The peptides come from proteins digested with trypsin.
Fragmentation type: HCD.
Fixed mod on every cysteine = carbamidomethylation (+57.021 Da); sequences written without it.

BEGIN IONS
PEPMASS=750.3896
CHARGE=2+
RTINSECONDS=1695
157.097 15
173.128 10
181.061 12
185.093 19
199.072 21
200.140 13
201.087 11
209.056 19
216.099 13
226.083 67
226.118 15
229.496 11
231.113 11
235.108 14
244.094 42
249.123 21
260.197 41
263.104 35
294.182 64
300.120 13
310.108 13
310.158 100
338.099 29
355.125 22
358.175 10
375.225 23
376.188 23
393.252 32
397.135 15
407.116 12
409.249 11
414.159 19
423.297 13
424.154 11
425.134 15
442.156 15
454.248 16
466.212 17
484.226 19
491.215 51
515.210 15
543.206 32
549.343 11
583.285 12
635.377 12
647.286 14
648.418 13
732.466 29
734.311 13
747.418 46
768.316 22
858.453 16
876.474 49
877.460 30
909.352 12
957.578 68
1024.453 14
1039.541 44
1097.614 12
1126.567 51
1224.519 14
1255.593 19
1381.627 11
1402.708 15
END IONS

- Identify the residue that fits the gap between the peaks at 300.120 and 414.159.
  Here the gap is 114.039, a match for asparagine (N) with its residue mass of 114.043.

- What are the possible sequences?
  PSDNEPQPLLVYK
Probability: 99%

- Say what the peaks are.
  y_3 = 409.249; y_6 = 732.466; y_8 = 957.578; b_2 = 185.093; b_3 = 300.120; b_4 = 414.159; b_5 = 543.206; b_7 = 768.316; b_4-NH3 = 397.135; a_2 = 157.097; a_5 = 515.210

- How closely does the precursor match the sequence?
  Compared with the calculated m/z (750.3907), the error amounts to -1.4 ppm.

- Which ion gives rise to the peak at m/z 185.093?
  The peak at m/z 185.093 comes from b_2, that is, the first 2 residues (PS), charge 1+.

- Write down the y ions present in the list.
  y3, y6 and y8.